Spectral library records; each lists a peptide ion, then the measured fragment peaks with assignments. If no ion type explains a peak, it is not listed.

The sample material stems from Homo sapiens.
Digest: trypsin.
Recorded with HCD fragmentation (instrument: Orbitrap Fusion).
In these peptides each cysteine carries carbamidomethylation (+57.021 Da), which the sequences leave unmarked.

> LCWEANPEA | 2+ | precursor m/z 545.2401
84.0453 7 imm. E-H2O
86.0973 100 imm. L/I
87.0562 9 imm. N
90.0558 4 y1+
102.0558 8 imm. E
159.0923 12 imm. W
201.0880 10 y2-H2O+
246.1283 4 a2+
274.1236 20 b2+
298.1410 13 y3-H2O+
316.1551 30 y3+
387.1664 6 internal WEA
460.2019 6 b3+
476.1613 7 internal CWE
501.2111 5 internal WEAN
547.1975 6 internal CWEA
589.2449 10 b4+
660.2773 6 b5+
757.2974 10 b6-NH3+
774.3254 16 b6+
Assignment confidence: almost certain, 99%